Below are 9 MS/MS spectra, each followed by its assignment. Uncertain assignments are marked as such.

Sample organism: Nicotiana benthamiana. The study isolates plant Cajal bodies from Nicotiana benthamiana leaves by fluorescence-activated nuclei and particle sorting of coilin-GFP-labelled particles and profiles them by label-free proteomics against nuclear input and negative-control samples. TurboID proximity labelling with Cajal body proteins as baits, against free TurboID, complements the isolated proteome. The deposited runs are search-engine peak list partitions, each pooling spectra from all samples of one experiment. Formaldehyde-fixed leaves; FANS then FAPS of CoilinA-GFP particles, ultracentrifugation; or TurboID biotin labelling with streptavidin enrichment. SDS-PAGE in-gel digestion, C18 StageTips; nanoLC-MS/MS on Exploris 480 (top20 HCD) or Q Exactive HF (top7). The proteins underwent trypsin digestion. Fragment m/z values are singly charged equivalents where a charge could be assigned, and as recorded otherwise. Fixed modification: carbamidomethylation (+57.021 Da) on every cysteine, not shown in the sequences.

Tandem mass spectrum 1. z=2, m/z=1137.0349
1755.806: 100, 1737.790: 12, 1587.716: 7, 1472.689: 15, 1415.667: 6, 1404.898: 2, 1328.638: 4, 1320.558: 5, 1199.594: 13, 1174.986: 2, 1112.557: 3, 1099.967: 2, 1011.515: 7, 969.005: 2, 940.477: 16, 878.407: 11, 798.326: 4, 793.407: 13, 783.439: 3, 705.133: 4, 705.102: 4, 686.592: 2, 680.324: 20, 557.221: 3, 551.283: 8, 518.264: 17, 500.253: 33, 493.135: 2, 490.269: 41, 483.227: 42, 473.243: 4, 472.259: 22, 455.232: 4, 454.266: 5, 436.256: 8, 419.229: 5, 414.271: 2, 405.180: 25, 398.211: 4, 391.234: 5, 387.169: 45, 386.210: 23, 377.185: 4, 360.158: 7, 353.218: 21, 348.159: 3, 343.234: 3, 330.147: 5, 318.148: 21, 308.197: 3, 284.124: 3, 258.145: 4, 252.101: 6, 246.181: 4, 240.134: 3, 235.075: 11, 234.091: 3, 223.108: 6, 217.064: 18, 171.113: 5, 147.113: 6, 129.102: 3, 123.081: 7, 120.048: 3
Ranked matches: {"GLM[+15.9949]SLPADGSESTAFIEDW[+3.9949]VK": "90%"}
Labelled peaks: y1 at 147.113 | y2 at 246.181 | y3 at 436.256 | y4 at 551.283 | y5 at 680.324 | y6 at 793.407 | y7 at 940.477 | y8 at 1011.515 | y9 at 1112.557 | y10 at 1199.594 | y11 at 1328.638 | y12 at 1415.667 | y13 at 1472.689 | y14 at 1587.716 | y16 at 1755.806 | y16^2 at 878.407 | b2 at 171.113 | b3 at 318.148 | b4 at 405.180 | b5 at 518.264 | y1-H2O at 129.102 | y3-NH3 at 419.229 | y16-H2O at 1737.790 | b4-H2O at 387.169 | b5-CH4SO at 454.266 | b5-H2O at 500.253 | a4 at 377.185 | a5 at 490.269 | int. M[+15.9949]S-H2O at 217.064 | int. M[+15.9949]S at 235.075 | int. PAD at 284.124 | int. LM[+15.9949]S-H2O at 330.147 | int. LM[+15.9949]S at 348.159 | int. PADGSE at 557.221

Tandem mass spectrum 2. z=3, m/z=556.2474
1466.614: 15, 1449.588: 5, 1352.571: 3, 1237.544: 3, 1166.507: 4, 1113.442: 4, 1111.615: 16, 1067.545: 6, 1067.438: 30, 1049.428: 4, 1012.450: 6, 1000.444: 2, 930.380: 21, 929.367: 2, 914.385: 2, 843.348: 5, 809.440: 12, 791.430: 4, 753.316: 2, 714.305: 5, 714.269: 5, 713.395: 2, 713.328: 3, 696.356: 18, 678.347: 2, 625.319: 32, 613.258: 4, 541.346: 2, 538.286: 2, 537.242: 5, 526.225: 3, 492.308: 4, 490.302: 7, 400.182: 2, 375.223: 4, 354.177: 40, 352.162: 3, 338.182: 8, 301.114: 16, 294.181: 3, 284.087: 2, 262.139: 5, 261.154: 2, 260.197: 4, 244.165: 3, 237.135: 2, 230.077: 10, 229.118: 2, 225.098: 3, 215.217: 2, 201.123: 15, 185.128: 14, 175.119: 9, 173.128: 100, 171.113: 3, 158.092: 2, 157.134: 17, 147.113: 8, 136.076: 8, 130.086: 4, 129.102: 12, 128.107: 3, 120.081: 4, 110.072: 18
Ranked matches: unknown

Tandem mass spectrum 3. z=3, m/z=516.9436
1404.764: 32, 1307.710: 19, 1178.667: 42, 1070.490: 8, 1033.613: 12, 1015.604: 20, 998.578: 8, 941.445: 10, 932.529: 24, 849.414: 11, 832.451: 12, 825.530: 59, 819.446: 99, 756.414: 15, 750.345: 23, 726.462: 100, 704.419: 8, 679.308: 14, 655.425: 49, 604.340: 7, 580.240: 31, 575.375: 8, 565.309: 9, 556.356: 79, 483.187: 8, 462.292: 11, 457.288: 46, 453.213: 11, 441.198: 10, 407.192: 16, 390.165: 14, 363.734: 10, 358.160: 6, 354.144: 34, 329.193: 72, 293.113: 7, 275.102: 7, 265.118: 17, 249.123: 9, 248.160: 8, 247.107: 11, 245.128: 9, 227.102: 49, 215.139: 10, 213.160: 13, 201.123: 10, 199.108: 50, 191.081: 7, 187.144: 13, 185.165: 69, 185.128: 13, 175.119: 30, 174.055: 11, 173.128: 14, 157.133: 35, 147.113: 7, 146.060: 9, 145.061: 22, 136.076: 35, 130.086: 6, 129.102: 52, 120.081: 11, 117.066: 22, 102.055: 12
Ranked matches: {"GSPEYW[+3.9949]VAVVKPGR": "90%"}
Labelled peaks: y1 at 175.119 | y3 at 329.193 | y4 at 457.288 | y5 at 556.356 | y6 at 655.425 | y7 at 726.462 | y7^2 at 363.734 | y8 at 825.530 | y9 at 1015.604 | y10 at 1178.667 | y11 at 1307.710 | y12 at 1404.764 | b2 at 145.061 | y9-NH3 at 998.578 | a2 at 117.066 | int. PE-CO at 199.108 | int. PE at 227.102 | int. EY-CO at 265.118 | int. EY-H2O at 275.102 | int. EY at 293.113 | int. YW[+3.9949] at 354.144 | int. PEY at 390.165 | int. YW[+3.9949]V at 453.213 | int. EYW[+3.9949] at 483.187 | int. PEYW[+3.9949] at 580.240 | int. PEYW[+3.9949]V at 679.308 | int. PEYW[+3.9949]VA at 750.345 | E immonium at 102.055 | Y immonium at 136.076

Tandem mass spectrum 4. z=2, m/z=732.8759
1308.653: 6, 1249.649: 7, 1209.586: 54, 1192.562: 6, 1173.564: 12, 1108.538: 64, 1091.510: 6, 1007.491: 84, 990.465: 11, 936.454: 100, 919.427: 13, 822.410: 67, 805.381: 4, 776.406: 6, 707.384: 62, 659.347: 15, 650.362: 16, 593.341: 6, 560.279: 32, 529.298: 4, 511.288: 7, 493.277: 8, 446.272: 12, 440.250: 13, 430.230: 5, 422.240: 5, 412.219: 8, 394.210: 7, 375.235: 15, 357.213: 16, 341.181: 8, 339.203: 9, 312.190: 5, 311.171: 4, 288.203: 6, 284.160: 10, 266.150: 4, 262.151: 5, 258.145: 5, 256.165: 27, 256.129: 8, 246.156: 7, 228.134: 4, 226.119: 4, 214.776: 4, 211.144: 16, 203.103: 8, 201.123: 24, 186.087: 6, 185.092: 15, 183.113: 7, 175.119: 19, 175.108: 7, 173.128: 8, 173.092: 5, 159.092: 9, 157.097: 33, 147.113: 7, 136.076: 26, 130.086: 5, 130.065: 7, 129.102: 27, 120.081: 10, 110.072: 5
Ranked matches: {"GVVTTANN[+0.9840]GGFASIR": "99%"}
Labelled peaks: y1 at 175.119 | y2 at 288.203 | y3 at 375.235 | y4 at 446.272 | y5 at 593.341 | y6 at 650.362 | y7 at 707.384 | y8 at 822.410 | y9 at 936.454 | y10 at 1007.491 | y11 at 1108.538 | y12 at 1209.586 | y13 at 1308.653 | b2 at 157.097 | b3 at 256.165 | b4 at 357.213 | b6 at 529.298 | y8-NH3 at 805.381 | y9-NH3 at 919.427 | y10-NH3 at 990.465 | y11-NH3 at 1091.510 | y12-NH3 at 1192.562 | b4-H2O at 339.203 | b5-H2O at 440.250 | b6-H2O at 511.288 | a2 at 129.102 | int. TA at 173.092 | int. VT-CO at 173.128 | int. TT-CO at 175.108 | int. VT-H2O at 183.113 | int. TT-H2O at 185.092 | int. AN at 186.087 | int. VT at 201.123 | int. TT at 203.103 | F immonium at 120.081

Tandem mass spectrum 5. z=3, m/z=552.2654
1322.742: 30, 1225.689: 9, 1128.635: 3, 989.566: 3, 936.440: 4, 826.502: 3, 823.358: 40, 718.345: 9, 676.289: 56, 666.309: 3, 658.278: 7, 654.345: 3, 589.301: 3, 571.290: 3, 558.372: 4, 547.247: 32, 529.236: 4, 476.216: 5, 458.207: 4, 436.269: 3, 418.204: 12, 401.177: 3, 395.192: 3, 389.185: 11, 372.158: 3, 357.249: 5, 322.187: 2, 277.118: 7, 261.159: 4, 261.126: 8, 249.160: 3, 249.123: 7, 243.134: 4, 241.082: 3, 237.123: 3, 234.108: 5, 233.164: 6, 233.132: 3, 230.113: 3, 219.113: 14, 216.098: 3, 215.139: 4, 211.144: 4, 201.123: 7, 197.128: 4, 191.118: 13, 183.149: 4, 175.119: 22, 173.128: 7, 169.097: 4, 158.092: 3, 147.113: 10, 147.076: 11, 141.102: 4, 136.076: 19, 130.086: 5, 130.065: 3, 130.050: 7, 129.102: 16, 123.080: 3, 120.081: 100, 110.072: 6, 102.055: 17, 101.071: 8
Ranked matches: {"M[+15.9949]LQSLELFEENER selected as M+1": "99%"}
Labelled peaks: y1 at 175.119 | y3 at 418.204 | y4 at 547.247 | y5 at 676.289 | y6 at 823.358 | y7 at 936.440 | b2 at 261.126 | b3 at 389.185 | b4 at 476.216 | b5 at 589.301 | b6 at 718.345 | y1-NH3 at 158.092 | y3-NH3 at 401.177 | y4-H2O at 529.236 | y5-H2O at 658.278 | b2-CH4SO at 197.128 | b3-NH3 at 372.158 | b4-H2O at 458.207 | b5-H2O at 571.290 | b6-CH4SO at 654.345 | a2 at 233.132 | int. SL-CO at 173.128 | int. SL at 201.123 | int. LE-CO at 215.139 | int. QS at 216.098 | int. LF-CO at 233.164 | int. LE at 243.134 | int. FE-CO at 249.123 | int. LF at 261.159 | int. FE at 277.118 | Q immonium at 101.071 | E immonium at 102.055 | F immonium at 120.081

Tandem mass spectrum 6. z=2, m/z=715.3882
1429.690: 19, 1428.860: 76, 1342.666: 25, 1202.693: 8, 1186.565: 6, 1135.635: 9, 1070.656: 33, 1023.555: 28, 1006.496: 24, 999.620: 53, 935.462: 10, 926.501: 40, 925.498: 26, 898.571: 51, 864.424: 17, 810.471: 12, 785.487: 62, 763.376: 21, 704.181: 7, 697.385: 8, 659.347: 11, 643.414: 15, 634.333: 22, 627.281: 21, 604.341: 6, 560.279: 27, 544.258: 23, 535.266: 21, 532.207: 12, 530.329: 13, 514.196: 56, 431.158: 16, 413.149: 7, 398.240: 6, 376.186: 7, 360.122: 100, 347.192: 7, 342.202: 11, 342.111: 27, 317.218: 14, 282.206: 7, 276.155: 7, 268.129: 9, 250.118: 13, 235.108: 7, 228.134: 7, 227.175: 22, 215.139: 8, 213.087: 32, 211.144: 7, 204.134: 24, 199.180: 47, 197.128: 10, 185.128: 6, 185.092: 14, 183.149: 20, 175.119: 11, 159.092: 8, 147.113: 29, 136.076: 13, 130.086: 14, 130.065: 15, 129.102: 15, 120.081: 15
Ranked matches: {"[+26.0157]-EGM[+15.9949]ATLAALNVLGK": "90%"}
Labelled peaks: y1 at 147.113 | y2 at 204.134 | y3 at 317.218 | y5 at 530.329 | y6 at 643.414 | y8 at 785.487 | y9 at 898.571 | y10 at 999.620 | y11 at 1070.656 | b2 at 213.087 | b3 at 360.122 | b4 at 431.158 | b5 at 532.207 | y1-H2O at 129.102 | y1-NH3 at 130.086 | b3-H2O at 342.111 | b4-H2O at 413.149 | b5-H2O at 514.196 | b6-H2O at 627.281 | a2 at 185.092 | int. LA at 185.128 | int. TL-H2O at 197.128 | int. TL at 215.139 | int. LN at 228.134 | int. ALNV at 398.240

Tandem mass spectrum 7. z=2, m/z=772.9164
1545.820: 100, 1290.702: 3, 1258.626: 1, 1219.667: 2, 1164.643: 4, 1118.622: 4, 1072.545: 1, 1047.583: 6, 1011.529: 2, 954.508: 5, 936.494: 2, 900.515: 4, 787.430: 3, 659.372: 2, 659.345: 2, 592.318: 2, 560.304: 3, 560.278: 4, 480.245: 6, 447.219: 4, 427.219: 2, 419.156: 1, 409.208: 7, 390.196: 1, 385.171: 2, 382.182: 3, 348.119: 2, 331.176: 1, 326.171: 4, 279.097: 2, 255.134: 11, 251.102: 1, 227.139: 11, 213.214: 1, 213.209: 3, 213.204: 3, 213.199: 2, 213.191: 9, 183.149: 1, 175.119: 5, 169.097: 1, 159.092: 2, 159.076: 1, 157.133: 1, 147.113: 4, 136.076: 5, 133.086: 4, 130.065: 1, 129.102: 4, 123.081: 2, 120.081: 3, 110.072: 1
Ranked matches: {"[+26.0157]-DLATAFIQVLGNEK": "85%"}
Labelled peaks: y1 at 147.113 | y3 at 390.196 | y4 at 447.219 | y5 at 560.304 | y6 at 659.372 | y7 at 787.430 | y8 at 900.515 | y9 at 1047.583 | y10 at 1118.622 | y11 at 1219.667 | y12 at 1290.702 | b2 at 255.134 | b3 at 326.171 | b4 at 427.219 | y1-H2O at 129.102 | b4-H2O at 409.208 | b5-H2O at 480.245 | a2 at 227.139 | F immonium at 120.081

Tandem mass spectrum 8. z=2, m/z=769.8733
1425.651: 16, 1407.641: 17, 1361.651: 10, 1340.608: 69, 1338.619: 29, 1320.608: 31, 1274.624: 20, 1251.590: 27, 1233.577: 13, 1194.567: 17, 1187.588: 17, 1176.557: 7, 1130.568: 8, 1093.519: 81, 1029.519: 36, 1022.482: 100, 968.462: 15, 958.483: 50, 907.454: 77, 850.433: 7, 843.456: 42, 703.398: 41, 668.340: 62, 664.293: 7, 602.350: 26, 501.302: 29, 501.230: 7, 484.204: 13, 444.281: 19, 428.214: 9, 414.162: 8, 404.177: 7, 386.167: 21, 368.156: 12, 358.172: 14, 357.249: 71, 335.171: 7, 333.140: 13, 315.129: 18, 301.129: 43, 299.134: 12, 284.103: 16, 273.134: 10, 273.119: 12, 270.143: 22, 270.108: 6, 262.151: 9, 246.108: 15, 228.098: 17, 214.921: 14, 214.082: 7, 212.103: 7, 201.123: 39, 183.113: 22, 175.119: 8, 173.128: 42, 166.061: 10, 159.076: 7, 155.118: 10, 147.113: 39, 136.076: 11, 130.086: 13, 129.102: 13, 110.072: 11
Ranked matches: {"ISSGTADGM[+15.9949]TTGSPIK": "75%"}
Labelled peaks: y1 at 147.113 | y3 at 357.249 | y4 at 444.281 | y5 at 501.302 | y6 at 602.350 | y7 at 703.398 | y8 at 850.433 | y9 at 907.454 | y10 at 1022.482 | y11 at 1093.519 | y12 at 1194.567 | y13 at 1251.590 | y14 at 1338.619 | y15 at 1425.651 | b2 at 201.123 | y1-H2O at 129.102 | y1-NH3 at 130.086 | y9-CH4SO at 843.456 | y10-CH4SO at 958.483 | y11-CH4SO at 1029.519 | y12-CH4SO at 1130.568 | y12-H2O at 1176.557 | y13-CH4SO at 1187.588 | y13-H2O at 1233.577 | y14-CH4SO at 1274.624 | y14-H2O at 1320.608 | y15-CH4SO at 1361.651 | y15-H2O at 1407.641 | b2-H2O at 183.113 | b3-H2O at 270.143 | b5-H2O at 428.214 | a2 at 173.128 | int. GT at 159.076 | int. SGT-H2O at 228.098 | int. SGT at 246.108 | int. SSGT at 333.140

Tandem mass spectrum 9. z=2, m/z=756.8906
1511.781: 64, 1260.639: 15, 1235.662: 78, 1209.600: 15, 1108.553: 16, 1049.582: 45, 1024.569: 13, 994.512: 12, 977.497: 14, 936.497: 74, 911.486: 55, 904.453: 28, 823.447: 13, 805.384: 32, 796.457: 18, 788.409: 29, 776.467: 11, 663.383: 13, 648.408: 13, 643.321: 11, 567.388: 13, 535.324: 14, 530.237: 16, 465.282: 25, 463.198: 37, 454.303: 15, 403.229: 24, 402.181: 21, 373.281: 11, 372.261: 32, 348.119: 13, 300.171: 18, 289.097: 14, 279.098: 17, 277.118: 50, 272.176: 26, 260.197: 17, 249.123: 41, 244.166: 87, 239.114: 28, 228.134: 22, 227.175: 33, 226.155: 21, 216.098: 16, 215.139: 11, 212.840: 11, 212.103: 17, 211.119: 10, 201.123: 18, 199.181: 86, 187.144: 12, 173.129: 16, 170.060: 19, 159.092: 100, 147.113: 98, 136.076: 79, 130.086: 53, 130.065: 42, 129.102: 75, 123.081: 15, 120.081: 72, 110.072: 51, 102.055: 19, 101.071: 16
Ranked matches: {"FEWLCQLYKPK selected as M+1": "99%"}
Labelled peaks: y1 at 147.113 | y2 at 244.166 | y3 at 372.261 | y4 at 535.324 | y5 at 648.408 | y6 at 776.467 | y7 at 936.497 | y8 at 1049.582 | y9 at 1235.662 | b2 at 277.118 | b3 at 463.198 | y1-H2O at 129.102 | y1-NH3 at 130.086 | y2-H2O at 226.155 | a2 at 249.123 | precursor at 1511.781 | int. WL-CO at 272.176 | int. CQ at 289.097 | int. WL at 300.171 | int. LCQ at 402.181 | Q immonium at 101.071 | E immonium at 102.055 | F immonium at 120.081 | Y immonium at 136.076 | W immonium at 159.092